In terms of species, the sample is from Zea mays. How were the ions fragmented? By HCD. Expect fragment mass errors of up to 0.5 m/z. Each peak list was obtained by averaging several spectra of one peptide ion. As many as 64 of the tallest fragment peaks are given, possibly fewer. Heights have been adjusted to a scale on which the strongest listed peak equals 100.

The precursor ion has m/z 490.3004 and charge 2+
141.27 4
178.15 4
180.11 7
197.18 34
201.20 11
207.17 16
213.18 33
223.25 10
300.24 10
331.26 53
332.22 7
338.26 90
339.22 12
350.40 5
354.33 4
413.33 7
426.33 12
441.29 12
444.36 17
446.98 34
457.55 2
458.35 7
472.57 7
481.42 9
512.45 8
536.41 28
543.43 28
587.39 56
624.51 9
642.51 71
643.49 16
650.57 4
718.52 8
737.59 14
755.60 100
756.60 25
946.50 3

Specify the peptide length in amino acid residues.
The peptide is 9 residues long.

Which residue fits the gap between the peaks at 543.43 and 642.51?
The step is 99.08; valine (V) has residue mass 99.07 and matches it.

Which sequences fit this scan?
{"SHLVVLSPK": 0.99}

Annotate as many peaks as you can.
* 755.60 = y7+
* 338.26 = b3+
* 642.51 = y6+
* 331.26 = y3+
* 197.18 = a2+
* 446.98 = y8++
* 543.43 = y5+
* 536.41 = b5+
* 756.60 = y7+ isotope
* 444.36 = y4+
* 207.17 = b2-H2O+
* 643.49 = y6+ isotope
* 737.59 = y7-H2O+
* 426.33 = y4-H2O+
* 624.51 = y6-H2O+
* 481.42 = precursor-H2O++
* 718.52 = b7-H2O+

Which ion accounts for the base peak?
That peak, m/z 755.60, is y7+: the last 7 residues (LVVLSPK), charge 1+.

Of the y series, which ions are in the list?
y3, y4, y5, y6, y7 and y8.